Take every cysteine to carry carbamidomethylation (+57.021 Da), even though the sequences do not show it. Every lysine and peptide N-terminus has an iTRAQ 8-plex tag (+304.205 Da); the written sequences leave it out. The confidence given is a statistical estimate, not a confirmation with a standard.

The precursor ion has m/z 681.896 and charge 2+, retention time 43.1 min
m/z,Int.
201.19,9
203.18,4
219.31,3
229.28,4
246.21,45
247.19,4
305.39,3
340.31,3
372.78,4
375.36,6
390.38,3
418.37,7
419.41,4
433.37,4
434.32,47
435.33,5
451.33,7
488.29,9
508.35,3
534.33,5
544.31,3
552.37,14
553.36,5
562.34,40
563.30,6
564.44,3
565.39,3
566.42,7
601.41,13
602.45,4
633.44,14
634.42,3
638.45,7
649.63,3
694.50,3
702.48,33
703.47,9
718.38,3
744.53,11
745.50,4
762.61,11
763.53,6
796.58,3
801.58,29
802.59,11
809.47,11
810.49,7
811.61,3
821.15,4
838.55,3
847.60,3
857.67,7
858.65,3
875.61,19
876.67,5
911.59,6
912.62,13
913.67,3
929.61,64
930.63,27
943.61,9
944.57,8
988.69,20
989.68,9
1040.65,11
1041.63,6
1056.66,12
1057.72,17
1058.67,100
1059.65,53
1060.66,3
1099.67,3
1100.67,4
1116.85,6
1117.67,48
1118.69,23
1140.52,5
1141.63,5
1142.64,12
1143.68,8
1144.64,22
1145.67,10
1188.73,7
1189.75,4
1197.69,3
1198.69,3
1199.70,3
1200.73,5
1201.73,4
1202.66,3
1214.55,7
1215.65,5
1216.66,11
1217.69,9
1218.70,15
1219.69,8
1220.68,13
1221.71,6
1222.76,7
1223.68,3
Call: EQVTLLEAR (confidence 0.99)
PTMs: only the fixed ones; Chemical formula: C52[13C]7H103N16[15N]O19; Intensity explained: 51%; Bonds covered: 8 of 8; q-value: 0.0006; Precursor neutral mass: 1361.777 Da; Order not shown by the fragments: none
Fragment annotation: y2-NH3 (229.28) | y2 (246.21) | y3 (375.36) | b1 (434.32) | b1 M+1 (435.33) | y4 (488.29) | a2 (534.33) | b2-H2O (544.31) | b2 (562.34) | b2 M+1 (563.30) | y5 (601.41) | y5 M+1 (602.45) | a3 (633.44) | y6 (702.48) | y6 M+1 (703.47) | b4-H2O (744.53) | b4 (762.61) | b4 M+1 (763.53) | y7 (801.58) | y7 M+1 (802.59) | a5 (847.60) | b5 (875.61) | b5 M+1 (876.67) | y8-H2O (911.59) | y8-NH3 (912.62) | y8-NH3 M+1 (913.67) | y8 (929.61) | y8 M+1 (930.63) | b6 (988.69) | b6 M+1 (989.68) | b7-H2O (1099.67) | b7-NH3 (1100.67) | b7 (1117.67) | b7 M+1 (1118.69) | b8 (1188.73) | b8 M+1 (1189.75)

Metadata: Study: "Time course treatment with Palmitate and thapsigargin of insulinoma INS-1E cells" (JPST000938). Sample: Rattus rattus. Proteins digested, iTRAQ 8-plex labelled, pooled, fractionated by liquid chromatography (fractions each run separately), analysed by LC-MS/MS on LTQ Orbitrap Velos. Conditions of this sample: material: INS-1E insulinoma cells; strain: INS-1E. Digested with trypsin. Peptides were fragmented with CID and the spectra were recorded on LTQ Orbitrap Velos. Expect fragment mass errors of up to 0.5 m/z.